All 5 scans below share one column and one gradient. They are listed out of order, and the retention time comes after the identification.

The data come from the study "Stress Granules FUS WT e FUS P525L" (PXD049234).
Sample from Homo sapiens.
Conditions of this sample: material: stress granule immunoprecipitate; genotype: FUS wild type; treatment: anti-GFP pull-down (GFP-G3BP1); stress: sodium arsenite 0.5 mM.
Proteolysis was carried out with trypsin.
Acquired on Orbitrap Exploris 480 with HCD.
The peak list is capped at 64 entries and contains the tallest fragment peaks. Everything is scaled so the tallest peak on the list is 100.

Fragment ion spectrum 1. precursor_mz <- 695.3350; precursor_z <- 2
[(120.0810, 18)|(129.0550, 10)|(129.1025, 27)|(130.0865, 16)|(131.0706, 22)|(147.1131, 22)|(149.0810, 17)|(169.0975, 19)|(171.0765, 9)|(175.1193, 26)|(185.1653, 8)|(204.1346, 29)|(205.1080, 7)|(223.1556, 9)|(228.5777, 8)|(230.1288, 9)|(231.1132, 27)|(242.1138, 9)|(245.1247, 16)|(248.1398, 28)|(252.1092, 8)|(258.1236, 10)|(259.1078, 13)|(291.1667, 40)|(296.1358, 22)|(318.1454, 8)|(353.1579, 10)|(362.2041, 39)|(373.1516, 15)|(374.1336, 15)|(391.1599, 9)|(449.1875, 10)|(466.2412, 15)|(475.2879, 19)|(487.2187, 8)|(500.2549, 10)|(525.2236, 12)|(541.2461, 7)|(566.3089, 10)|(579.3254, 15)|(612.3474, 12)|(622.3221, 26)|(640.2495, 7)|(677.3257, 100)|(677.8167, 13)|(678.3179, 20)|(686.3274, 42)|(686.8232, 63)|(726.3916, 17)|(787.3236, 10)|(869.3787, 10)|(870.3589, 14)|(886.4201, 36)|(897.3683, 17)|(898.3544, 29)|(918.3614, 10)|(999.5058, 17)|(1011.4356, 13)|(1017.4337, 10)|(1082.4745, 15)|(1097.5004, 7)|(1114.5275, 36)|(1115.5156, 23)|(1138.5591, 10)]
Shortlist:
1. QFDLC(+57.02)NHIASGK (99%)
Peak annotations: y(1) at 147.1131, y(2) at 204.1346, y(3) at 291.1667, y(4) at 362.2041, y(5) at 475.2879, y(6) at 612.3474, y(7) at 726.3916, y(8) at 886.4201, y(9) at 999.5058, y(9)++ at 500.2549, y(10) at 1114.5275, b(3) at 391.1599, y(1)-H2O at 129.1025, y(1)-NH3 at 130.0865, y(10)-NH3 at 1097.5004, b(2)-H2O at 258.1236, b(2)-NH3 at 259.1078, b(3)-H2O at 373.1516, b(3)-NH3 at 374.1336, b(4)-NH3 at 487.2187, b(7)-H2O at 897.3683, b(7)-NH3 at 898.3544, b(7)-H2O++ at 449.1875, b(8)-NH3 at 1011.4356, b(9)-NH3 at 1082.4745, b(9)-H2O++ at 541.2461, a(2) at 248.1398, precursor-H2O++ at 686.3274, precursor-NH3++ at 686.8232, NH internal at 252.1092, LC(+57.02)NH internal at 525.2236, imm(F) at 120.0810
Elution time: 22.0 minutes

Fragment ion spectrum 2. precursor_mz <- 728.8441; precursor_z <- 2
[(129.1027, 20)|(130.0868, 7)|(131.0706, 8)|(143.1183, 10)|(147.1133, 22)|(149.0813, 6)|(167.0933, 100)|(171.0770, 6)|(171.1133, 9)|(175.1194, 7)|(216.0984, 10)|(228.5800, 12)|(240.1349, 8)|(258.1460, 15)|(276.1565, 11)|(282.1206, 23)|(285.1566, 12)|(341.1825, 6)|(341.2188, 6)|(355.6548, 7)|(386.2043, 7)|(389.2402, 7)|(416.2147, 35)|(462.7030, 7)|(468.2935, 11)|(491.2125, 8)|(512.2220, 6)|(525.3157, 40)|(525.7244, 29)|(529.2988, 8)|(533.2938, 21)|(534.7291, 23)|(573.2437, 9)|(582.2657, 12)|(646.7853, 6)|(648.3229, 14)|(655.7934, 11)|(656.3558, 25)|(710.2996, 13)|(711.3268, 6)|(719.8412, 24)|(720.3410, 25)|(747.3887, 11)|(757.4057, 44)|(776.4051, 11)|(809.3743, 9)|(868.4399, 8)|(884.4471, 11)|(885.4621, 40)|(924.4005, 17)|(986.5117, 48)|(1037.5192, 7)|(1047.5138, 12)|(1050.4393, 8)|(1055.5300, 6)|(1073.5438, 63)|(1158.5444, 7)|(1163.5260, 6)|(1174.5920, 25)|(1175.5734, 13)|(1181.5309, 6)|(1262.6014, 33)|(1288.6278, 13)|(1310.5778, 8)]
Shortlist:
1. H(+57.02)SQYHVDGSLEK (85%)
2. anything else (15%)
Peak annotations: y(1) at 147.1133, y(2) at 276.1565, y(3) at 389.2402, y(5) at 533.2938, y(6) at 648.3229, y(7) at 747.3887, y(8) at 884.4471, y(9) at 1047.5138, y(10) at 1175.5734, y(11) at 1262.6014, b(2) at 282.1206, b(4) at 573.2437, b(5) at 710.2996, b(6) at 809.3743, b(7) at 924.4005, b(7)++ at 462.7030, b(8)++ at 491.2125, b(9)++ at 534.7291, b(10) at 1181.5309, b(11) at 1310.5778, b(11)++ at 655.7934, y(1)-H2O at 129.1027, y(1)-NH3 at 130.0868, y(2)-H2O at 258.1460, y(10)-NH3 at 1158.5444, b(9)-H2O at 1050.4393, b(9)-H2O++ at 525.7244, b(10)-H2O at 1163.5260, b(10)-H2O++ at 582.2657, b(11)-H2O++ at 646.7853, a(1) at 167.0933, precursor-H2O++ at 719.8412, SQ internal at 216.0984, precursor-H2O++ isotope at 720.3410
Elution time: 17.4 minutes

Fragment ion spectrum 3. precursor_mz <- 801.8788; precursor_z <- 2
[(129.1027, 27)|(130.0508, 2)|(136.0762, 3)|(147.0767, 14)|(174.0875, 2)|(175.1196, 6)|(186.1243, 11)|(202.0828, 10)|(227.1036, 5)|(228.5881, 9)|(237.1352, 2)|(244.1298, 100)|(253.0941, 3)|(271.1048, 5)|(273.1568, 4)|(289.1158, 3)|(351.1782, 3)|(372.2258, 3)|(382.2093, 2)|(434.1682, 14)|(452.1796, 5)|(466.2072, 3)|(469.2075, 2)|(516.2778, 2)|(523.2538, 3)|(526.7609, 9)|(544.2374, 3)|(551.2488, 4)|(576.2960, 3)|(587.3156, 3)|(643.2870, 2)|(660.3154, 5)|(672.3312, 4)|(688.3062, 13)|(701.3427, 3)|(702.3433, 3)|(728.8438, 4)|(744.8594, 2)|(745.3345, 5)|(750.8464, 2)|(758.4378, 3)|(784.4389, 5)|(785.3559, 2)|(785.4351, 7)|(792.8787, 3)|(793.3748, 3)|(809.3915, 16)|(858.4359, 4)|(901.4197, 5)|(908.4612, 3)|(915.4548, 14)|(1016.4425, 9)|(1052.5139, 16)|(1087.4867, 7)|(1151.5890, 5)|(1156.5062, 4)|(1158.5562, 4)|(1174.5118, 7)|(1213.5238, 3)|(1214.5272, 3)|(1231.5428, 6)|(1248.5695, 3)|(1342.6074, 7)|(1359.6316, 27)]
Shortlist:
1. NSSYVHGGVDASGKPQ (99%)
Peak annotations: y(1) at 147.0767, y(2) at 244.1298, y(3) at 372.2258, y(5) at 516.2778, y(6) at 587.3156, y(7) at 702.3433, y(9) at 858.4359, y(10) at 915.4548, y(11) at 1052.5139, y(11)++ at 526.7609, y(12) at 1151.5890, y(12)++ at 576.2960, y(14)++ at 701.3427, y(15)++ at 744.8594, b(2) at 202.0828, b(3) at 289.1158, b(4) at 452.1796, b(5) at 551.2488, b(6) at 688.3062, b(7) at 745.3345, b(9) at 901.4197, b(10) at 1016.4425, b(11) at 1087.4867, b(12) at 1174.5118, b(13) at 1231.5428, b(14) at 1359.6316, b(15)++ at 728.8438, y(1)-NH3 at 130.0508, y(2)-NH3 at 227.1036, b(3)-H2O at 271.1048, b(4)-H2O at 434.1682, b(12)-H2O at 1156.5062, b(13)-H2O at 1213.5238, b(14)-NH3 at 1342.6074, a(2) at 174.0875, a(5) at 523.2538, a(6) at 660.3154, precursor-H2O++ at 792.8787, precursor-NH3++ at 793.3748, GK internal at 186.1243, VH internal at 237.1352, SGK internal at 273.1568, VHGG internal at 351.1782, imm(Y) at 136.0762, b(13)-H2O isotope at 1214.5272
Elution time: 15.7 minutes

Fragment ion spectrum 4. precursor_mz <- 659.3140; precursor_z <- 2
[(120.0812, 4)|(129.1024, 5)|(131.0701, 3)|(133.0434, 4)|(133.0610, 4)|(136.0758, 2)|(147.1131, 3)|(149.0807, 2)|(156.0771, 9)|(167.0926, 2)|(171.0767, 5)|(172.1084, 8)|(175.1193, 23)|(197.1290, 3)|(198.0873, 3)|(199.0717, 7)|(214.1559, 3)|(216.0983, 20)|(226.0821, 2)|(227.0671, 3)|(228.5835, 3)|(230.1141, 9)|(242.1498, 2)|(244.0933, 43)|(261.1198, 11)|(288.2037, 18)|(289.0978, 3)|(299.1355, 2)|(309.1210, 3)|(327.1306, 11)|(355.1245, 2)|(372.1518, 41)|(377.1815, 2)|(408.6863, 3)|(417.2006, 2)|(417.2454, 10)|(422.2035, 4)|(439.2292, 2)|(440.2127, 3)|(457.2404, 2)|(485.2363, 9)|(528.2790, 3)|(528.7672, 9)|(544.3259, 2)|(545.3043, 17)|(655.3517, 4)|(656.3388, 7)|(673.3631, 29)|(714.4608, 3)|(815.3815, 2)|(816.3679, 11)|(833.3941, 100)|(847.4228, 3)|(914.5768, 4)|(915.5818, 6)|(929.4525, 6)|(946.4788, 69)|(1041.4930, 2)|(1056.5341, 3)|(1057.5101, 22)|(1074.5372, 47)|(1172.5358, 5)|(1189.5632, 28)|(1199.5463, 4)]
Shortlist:
1. (+57.02)-ADQLC(+57.02)QQELR (85%)
2. anything else (15%)
Peak annotations: y(1) at 175.1193, y(2) at 288.2037, y(3) at 417.2454, y(4) at 545.3043, y(5) at 673.3631, y(6) at 833.3941, y(6)++ at 417.2006, y(7) at 946.4788, y(8) at 1074.5372, y(9) at 1189.5632, b(2) at 244.0933, b(3) at 372.1518, b(4) at 485.2363, y(4)-NH3 at 528.2790, y(5)-H2O at 655.3517, y(5)-NH3 at 656.3388, y(6)-H2O at 815.3815, y(6)-NH3 at 816.3679, y(6)-NH3++ at 408.6863, y(7)-NH3 at 929.4525, y(8)-H2O at 1056.5341, y(8)-NH3 at 1057.5101, y(8)-H2O++ at 528.7672, y(9)-NH3 at 1172.5358, b(2)-H2O at 226.0821, b(3)-NH3 at 355.1245, a(2) at 216.0983, a(4) at 457.2404, QL-CO internal at 214.1559, QL internal at 242.1498, C(+57.02)Q internal at 289.0978, imm(C(cam)) at 133.0434
Elution time: 18.9 minutes

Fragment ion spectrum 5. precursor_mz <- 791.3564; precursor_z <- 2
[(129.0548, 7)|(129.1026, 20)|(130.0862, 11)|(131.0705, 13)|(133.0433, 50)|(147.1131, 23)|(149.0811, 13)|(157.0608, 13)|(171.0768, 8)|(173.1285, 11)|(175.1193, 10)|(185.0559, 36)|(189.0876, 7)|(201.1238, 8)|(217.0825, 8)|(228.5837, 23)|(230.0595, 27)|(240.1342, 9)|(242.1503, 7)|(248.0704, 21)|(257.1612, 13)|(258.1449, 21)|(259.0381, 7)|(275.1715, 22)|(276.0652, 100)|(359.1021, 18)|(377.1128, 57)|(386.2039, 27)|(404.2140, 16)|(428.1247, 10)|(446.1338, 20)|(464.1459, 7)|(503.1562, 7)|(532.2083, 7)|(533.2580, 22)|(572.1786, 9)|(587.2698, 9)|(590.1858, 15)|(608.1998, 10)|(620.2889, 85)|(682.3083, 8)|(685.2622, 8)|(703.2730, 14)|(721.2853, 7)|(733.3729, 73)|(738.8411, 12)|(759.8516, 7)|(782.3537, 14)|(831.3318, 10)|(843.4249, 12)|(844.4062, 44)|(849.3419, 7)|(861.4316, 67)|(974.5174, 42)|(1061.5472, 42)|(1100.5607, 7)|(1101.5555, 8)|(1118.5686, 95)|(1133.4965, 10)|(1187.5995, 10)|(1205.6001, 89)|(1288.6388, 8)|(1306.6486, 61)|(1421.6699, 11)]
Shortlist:
1. C(+57.02)DTSGSIQLSEEQK (99%)
Peak annotations: y(1) at 147.1131, y(2) at 275.1715, y(3) at 404.2140, y(4) at 533.2580, y(5) at 620.2889, y(6) at 733.3729, y(7) at 861.4316, y(8) at 974.5174, y(9) at 1061.5472, y(10) at 1118.5686, y(11) at 1205.6001, y(12) at 1306.6486, y(13) at 1421.6699, b(2) at 276.0652, b(3) at 377.1128, b(4) at 464.1459, b(6) at 608.1998, b(7) at 721.2853, b(8) at 849.3419, y(1)-H2O at 129.1026, y(1)-NH3 at 130.0862, y(2)-H2O at 257.1612, y(2)-NH3 at 258.1449, y(3)-H2O at 386.2039, y(7)-H2O at 843.4249, y(7)-NH3 at 844.4062, y(10)-H2O at 1100.5607, y(11)-H2O at 1187.5995, y(12)-H2O at 1288.6388, b(3)-H2O at 359.1021, b(4)-H2O at 446.1338, b(5)-H2O at 503.1562, b(6)-H2O at 590.1858, b(7)-H2O at 703.2730, b(8)-H2O at 831.3318, a(1) at 133.0433, a(2) at 248.0704, precursor-H2O++ at 782.3537, TS-H2O internal at 171.0768, SI-CO internal at 173.1285, TS internal at 189.0876, SI internal at 201.1238, DT internal at 217.0825, IQ internal at 242.1503, y(10)-H2O isotope at 1101.5555
Elution time: 19.1 minutes